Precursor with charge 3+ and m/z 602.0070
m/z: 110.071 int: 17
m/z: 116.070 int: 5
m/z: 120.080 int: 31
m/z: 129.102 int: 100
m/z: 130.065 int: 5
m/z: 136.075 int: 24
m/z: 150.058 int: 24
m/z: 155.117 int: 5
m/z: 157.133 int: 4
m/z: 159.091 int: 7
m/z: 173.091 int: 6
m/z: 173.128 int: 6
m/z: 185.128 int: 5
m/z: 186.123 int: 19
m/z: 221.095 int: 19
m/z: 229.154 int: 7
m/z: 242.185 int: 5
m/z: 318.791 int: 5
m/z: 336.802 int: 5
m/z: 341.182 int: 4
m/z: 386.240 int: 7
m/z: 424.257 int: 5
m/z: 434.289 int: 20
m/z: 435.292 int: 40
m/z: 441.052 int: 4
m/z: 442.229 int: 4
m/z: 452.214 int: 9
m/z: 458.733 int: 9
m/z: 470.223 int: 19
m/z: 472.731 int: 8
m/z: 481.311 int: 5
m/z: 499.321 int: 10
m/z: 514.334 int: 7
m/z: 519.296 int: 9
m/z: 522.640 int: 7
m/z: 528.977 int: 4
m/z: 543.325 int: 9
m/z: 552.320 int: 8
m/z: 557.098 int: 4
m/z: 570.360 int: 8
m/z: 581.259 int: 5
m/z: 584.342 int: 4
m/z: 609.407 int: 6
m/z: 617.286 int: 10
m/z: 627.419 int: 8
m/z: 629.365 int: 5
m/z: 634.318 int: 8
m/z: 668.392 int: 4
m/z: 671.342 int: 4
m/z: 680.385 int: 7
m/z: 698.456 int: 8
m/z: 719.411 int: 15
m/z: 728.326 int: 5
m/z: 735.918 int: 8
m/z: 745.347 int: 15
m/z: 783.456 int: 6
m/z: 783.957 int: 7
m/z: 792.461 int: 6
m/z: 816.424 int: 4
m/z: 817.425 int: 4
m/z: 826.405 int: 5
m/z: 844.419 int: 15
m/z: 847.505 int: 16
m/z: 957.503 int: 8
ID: (-17.03)-QTKEFQVLKSLGKLAM
Conf.: confident, 99%
Alternative assignments: none
Modified residues: cyclisation to pyroglutamate on the N-terminus
Calculated mass: 1802.9964 Da
Bond coverage: 11 of 15
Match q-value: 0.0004
Protein match: Beta-galactoside alpha-2,6-sialyltransferase 1 (ST6GAL1, P15907)
Location: 41-56
Taxon: Homo sapiens
Measured neutral mass: 1802.999 Da
Peak identities:
mz,ion
120.080,imm F
150.058,y1
221.095,y2
341.182,b3
386.240,int KSLG
424.257,y8++
442.229,a4
452.214,b4-H2O
470.223,b4
519.296,y5
617.286,b5
719.411,y7
728.326,b6-NH3
735.918,b13++
745.347,b6
783.456,b14-H2O++
783.957,b14-H2O++ iso1
792.461,b14++
816.424,a7
826.405,b7-H2O
844.419,b7
847.505,y8
957.503,b8

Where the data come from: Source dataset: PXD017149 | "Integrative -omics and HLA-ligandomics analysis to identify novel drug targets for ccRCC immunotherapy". Species of origin: Homo sapiens. HLA class I (W6/32) and class II (Tü39, L243) peptide complexes immunoaffinity purified from tissue; peptides analysed by reversed-phase nanoLC-MS/MS on LTQ Orbitrap, five technical replicates per sample; Proteome Discoverer search, unspecific cleavage, 5% FDR. Experimental condition: material: tumor tissue; clinical group: clear cell renal cell carcinoma; extract: HLA class II peptides (Tü39 and L243 immunoprecipitation). Enzyme field: none; sample not digested. MS instrument: LTQ Orbitrap | fragmentation: HCD.